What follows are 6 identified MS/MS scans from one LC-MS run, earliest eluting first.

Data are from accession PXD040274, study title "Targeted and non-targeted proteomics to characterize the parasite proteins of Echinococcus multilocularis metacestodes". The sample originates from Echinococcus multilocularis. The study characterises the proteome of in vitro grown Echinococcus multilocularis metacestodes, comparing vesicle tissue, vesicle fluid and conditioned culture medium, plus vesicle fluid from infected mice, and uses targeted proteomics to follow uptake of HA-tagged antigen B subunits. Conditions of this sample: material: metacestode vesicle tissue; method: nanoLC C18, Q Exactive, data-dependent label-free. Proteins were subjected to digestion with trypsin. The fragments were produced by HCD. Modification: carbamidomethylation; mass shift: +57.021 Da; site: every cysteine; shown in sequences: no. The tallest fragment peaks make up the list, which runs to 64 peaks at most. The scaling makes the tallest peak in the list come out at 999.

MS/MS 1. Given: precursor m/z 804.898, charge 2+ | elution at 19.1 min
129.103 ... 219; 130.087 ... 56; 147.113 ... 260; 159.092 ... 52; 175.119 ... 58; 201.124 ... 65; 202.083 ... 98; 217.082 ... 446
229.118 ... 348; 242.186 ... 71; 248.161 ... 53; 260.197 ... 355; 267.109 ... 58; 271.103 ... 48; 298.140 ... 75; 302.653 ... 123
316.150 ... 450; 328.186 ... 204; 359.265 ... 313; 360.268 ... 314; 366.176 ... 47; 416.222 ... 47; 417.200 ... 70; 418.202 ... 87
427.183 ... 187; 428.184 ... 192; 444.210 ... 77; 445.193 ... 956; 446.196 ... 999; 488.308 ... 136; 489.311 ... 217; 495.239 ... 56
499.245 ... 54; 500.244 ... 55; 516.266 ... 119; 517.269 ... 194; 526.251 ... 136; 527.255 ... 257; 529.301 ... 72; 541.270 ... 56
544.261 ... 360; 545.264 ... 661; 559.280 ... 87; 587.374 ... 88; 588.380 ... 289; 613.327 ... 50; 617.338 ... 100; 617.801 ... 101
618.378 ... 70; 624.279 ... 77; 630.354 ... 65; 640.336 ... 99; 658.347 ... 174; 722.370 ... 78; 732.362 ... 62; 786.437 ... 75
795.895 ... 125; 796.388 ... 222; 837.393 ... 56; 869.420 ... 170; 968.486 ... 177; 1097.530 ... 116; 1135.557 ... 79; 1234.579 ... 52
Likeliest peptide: QFVHEVHDVASNAR (90%)
Neutral mass: 1607.781 Da
Ion assignments: 175.119: y1; 495.239: b4-NH3; 617.338: y6; 617.801: y11++; 624.279: b5-NH3; 722.370: b6-H2O; 732.362: y7; 795.895: precursor-H2O++; 796.388: precursor-NH3++; 869.420: y8; 968.486: y9; 1097.530: y10; 1234.579: y11

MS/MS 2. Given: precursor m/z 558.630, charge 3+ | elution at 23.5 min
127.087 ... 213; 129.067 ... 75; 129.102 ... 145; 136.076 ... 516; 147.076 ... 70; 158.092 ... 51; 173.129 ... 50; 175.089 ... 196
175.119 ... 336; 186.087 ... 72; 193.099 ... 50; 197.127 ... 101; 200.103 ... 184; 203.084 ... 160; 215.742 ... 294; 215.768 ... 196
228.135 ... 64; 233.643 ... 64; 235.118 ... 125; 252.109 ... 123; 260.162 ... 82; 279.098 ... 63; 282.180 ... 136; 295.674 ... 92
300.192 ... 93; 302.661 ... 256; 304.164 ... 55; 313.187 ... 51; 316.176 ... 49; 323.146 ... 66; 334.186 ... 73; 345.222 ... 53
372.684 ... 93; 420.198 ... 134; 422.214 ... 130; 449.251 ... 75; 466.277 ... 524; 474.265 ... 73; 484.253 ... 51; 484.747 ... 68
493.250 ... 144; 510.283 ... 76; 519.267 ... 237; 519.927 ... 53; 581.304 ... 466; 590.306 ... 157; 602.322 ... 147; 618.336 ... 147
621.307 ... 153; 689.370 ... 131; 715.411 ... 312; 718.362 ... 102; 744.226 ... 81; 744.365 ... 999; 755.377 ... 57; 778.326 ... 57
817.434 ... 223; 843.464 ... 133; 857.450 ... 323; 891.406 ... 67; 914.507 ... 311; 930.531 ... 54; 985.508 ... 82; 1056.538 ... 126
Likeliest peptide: VPHNAVAQIYDYKR (99%)
Neutral mass: 1672.868 Da
Ion assignments: 136.076: imm Y; 158.092: y1-NH3; 175.119: y1; 186.087: internal NA; 197.127: b2; 200.103: internal AQ; 233.643: y3++; 235.118: internal PH; 252.109: internal HN; 279.098: internal YD; 313.187: internal AQI; 316.176: b3-H2O; 323.146: internal HNA; 334.186: b3; 372.684: y5++; 420.198: internal PHNA; 422.214: internal HNAV; 449.251: y3-NH3; 466.277: y3; 484.253: y7-H2O++; 484.747: y7-NH3++; 493.250: y7++; 519.267: b5; 581.304: y4; 590.306: internal PHNAVA; 618.336: b6; 689.370: b7; 744.365: y5; 817.434: b8; 857.450: y6; 985.508: y7; 1056.538: y8

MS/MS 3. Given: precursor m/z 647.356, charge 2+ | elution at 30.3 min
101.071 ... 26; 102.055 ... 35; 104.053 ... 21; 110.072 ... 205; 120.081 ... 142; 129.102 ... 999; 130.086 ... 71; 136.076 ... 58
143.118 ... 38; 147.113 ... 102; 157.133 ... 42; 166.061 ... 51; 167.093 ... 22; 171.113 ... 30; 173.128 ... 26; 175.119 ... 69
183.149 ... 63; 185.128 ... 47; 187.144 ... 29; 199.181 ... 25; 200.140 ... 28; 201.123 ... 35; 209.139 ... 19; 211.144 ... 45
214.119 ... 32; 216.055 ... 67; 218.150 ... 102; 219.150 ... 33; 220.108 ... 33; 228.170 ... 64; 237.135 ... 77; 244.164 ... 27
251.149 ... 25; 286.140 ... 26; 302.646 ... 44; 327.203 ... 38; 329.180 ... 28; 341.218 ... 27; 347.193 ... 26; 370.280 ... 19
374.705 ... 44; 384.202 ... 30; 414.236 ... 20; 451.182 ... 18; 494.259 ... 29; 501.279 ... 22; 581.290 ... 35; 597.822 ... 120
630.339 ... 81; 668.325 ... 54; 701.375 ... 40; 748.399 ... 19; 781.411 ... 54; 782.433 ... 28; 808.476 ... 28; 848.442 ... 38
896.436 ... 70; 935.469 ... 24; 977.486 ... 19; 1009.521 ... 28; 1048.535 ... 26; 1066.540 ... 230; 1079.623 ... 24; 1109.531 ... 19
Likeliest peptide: VKGLDLSSFEAK (99%)
Neutral mass: 1292.697 Da
Ion assignments: 102.055: imm E; 120.081: imm F; 129.102: y1-H2O; 130.086: y1-NH3; 147.113: y1; 200.140: y2-H2O; 201.123: y2-NH3; 211.144: b2-NH3; 218.150: y2; 228.170: b2; 286.140: internal GLD; 329.180: y3-H2O; 347.193: y3; 414.236: internal KGLD; 451.182: internal SSFE; 494.259: y4; 581.290: y5; 597.822: y11++; 668.325: y6; 781.411: y7; 782.433: b8-H2O; 896.436: y8; 1009.521: y9; 1048.535: y10-H2O; 1066.540: y10

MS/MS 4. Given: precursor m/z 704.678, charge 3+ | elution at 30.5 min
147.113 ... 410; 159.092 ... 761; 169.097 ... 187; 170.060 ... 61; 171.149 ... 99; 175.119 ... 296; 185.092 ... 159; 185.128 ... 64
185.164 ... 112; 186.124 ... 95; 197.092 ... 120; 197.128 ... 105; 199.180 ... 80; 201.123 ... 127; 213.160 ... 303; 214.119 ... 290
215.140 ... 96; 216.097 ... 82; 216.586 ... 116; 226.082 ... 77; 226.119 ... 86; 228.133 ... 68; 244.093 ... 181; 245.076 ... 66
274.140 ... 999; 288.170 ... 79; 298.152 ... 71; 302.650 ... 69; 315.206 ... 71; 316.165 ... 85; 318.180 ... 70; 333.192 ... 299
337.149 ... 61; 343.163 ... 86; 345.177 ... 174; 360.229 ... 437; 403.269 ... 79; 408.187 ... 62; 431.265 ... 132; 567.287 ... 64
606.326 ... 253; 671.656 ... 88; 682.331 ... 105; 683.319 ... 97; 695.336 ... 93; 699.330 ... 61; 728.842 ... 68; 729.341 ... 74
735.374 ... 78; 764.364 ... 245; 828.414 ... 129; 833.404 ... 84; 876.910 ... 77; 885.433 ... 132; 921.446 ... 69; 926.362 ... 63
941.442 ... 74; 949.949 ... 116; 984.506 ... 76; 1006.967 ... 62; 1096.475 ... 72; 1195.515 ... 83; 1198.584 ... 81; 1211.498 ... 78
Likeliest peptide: VNENKAEEVDRFNSFWK (99%)
Neutral mass: 2111.012 Da
Ion assignments: 147.113: y1; 159.092: imm W; 186.124: a2; 197.092: b2-NH3; 214.119: b2; 316.165: y2-NH3; 333.192: y2; 343.163: b3; 567.287: y4; 671.656: y16+++; 728.842: y11++; 729.341: y11++ iso1; 764.364: y12++; 828.414: y6; 876.910: y14-NH3++; 885.433: y14++; 941.442: y15-NH3++; 949.949: y15++; 984.506: y7; 1006.967: y16++; 1198.584: y9

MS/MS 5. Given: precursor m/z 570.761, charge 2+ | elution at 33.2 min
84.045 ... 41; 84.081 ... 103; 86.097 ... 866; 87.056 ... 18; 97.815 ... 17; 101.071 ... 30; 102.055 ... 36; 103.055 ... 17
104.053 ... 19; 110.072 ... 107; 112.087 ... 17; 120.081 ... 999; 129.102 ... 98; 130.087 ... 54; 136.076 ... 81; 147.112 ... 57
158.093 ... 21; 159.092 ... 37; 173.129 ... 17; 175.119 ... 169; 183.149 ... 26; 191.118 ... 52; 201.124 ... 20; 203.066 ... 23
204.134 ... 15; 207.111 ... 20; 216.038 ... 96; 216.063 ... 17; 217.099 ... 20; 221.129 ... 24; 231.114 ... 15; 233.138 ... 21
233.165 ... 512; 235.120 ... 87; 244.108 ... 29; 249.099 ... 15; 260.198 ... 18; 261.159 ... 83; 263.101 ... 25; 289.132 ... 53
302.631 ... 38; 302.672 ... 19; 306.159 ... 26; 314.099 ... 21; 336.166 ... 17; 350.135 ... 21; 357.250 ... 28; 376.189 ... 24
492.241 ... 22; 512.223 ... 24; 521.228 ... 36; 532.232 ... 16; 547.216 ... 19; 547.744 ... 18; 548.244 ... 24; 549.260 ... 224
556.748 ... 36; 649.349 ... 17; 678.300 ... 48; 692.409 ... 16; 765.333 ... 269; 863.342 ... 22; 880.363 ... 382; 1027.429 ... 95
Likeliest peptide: LFDSEGWMR (99%)
Neutral mass: 1139.507 Da
Ion assignments: 84.045: imm E-H2O; 86.097: imm L/I; 102.055: imm E; 104.053: imm M; 112.087: imm R-NH3; 120.081: imm F; 158.093: y1-NH3; 159.092: imm W; 175.119: y1; 203.066: internal DS; 233.165: a2; 244.108: internal GW; 261.159: b2; 263.101: internal FD; 289.132: y2-NH3; 306.159: y2; 350.135: internal FDS; 376.189: b3; 492.241: y3; 532.232: y4-NH3; 549.260: y4; 678.300: y5; 765.333: y6; 863.342: y7-NH3; 880.363: y7; 1027.429: y8

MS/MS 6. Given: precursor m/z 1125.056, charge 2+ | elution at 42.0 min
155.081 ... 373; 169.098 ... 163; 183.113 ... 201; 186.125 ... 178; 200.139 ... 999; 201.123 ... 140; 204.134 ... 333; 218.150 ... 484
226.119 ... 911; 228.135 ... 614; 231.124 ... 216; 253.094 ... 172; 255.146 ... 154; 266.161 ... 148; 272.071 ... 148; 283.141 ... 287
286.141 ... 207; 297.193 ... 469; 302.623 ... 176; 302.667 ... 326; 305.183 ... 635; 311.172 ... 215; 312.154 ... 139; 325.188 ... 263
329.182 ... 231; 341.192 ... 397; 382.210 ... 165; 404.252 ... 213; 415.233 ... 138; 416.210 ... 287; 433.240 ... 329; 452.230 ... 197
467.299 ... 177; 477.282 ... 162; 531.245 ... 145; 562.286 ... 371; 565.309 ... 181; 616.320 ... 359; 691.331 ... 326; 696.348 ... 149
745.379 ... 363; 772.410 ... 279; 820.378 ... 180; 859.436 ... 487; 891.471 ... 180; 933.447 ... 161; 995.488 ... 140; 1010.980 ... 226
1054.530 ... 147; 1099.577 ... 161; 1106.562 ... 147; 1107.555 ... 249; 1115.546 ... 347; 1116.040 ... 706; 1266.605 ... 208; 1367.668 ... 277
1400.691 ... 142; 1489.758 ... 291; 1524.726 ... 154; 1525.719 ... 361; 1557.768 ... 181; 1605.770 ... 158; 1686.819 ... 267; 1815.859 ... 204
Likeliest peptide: KHDALMADIEAYGSTIESLGK (90%)
Neutral mass: 2248.097 Da
Ion assignments: 186.125: y2-H2O; 204.134: y2; 266.161: b2; 404.252: y4; 452.230: b4; 565.309: b5; 696.348: b6; 891.471: y9; 995.488: b9; 1054.530: y10; 1107.555: y11-H2O; 1116.040: precursor-H2O++
Probable co-eluting peptide: NLTSDLDALRESLEEEQSAK (2+), giving 218.150: y2; 228.135: b2; 305.183: y3; 329.182: b3; 416.210: b4; 433.240: y4; 562.286: y5; 933.447: y8; 1099.577: b10; 1557.768: b14; 1686.819: b15; 1815.859: b16